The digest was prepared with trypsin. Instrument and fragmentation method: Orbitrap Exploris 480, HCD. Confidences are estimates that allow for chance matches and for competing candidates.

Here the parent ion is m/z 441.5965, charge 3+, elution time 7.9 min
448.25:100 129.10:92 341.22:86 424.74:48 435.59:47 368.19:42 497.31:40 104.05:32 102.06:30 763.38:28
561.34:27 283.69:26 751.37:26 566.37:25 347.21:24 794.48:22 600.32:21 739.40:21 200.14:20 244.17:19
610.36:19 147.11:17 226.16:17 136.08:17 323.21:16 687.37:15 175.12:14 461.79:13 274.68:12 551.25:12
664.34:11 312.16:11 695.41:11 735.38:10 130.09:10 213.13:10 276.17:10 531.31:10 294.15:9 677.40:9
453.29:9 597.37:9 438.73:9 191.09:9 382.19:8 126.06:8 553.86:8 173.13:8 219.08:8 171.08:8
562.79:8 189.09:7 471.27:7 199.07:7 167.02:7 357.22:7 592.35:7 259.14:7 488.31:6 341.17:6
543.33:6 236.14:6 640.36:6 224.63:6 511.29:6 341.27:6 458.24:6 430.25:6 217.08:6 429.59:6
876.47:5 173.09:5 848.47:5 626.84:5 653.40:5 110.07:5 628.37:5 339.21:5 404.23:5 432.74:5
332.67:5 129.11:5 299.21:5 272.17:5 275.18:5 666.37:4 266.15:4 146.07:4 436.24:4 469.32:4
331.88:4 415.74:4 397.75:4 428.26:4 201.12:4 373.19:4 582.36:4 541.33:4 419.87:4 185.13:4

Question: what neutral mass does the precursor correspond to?
1321.768 Da; that is (m/z − 1.00728) times 3.

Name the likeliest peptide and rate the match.
ESIAKVEPKPPK
How sure: 99%

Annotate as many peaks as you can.
147.11 -> y1, 244.17 -> y2, 341.22 -> y3, 469.32 -> y4, 566.37 -> y5, 283.69 -> y5++, 695.41 -> y6, 794.48 -> y7, 397.75 -> y7++, 461.79 -> y8++, 497.31 -> y9++, 331.88 -> y9+++, 553.86 -> y10++, 597.37 -> y11++, 217.08 -> b2, 628.37 -> b6, 129.10 -> y1-H2O, 130.09 -> y1-NH3, 226.16 -> y2-H2O, 323.21 -> y3-H2O, 275.18 -> y5-NH3++, 677.40 -> y6-H2O, 339.21 -> y6-H2O++, 453.29 -> y8-NH3++, 488.31 -> y9-H2O++, 199.07 -> b2-H2O, 312.16 -> b3-H2O, 511.29 -> b5-H2O, 610.36 -> b6-H2O, 739.40 -> b7-H2O, 531.31 -> b10-H2O++, 102.06 -> a1, 189.09 -> a2, 435.59 -> prec-H2O+++, 299.21 -> internal-AKV, 357.22 -> internal-KVE
Looks chimeric with: AKRDEYLTATR, 3+, precursor 441.91. Ions: 175.12 -> y1, 200.14 -> b2, 276.17 -> y2, 347.21 -> y3, 448.25 -> y4, 471.27 -> b4, 561.34 -> y5, 763.38 -> b6